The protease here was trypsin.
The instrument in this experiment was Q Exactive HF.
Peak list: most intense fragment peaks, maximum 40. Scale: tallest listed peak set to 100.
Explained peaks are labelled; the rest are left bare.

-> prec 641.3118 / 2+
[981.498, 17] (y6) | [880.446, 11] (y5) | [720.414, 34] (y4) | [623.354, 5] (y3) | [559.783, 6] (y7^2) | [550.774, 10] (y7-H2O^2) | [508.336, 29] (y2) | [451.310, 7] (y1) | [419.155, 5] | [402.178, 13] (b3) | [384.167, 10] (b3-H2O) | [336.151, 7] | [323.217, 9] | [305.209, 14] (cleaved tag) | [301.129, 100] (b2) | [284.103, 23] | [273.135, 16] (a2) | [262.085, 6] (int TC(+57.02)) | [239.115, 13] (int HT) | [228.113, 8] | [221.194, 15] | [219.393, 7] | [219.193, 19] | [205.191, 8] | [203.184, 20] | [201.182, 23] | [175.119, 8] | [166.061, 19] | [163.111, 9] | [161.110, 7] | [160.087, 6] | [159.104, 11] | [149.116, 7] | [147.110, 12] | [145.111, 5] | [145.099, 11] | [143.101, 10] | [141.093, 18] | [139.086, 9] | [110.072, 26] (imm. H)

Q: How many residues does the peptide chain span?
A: Residue count: 8.

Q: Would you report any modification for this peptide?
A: Yes. Modification list: carbamidomethylation on C4 and an iTRAQ 8-plex tag on K8.

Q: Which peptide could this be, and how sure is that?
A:
* YHTC(+57.02)PDGK(+304.21) 99%

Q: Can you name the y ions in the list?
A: y1, y2, y3, y4, y5, y6 and y7.

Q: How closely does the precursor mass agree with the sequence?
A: Since the calculated m/z is 641.3136, the error works out to -2.8 ppm.

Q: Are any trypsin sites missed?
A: No site was missed.

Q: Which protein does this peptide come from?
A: Peritrophin-44-like protein (C7M84_022055, A0A3R7NE44), residues 120 to 127.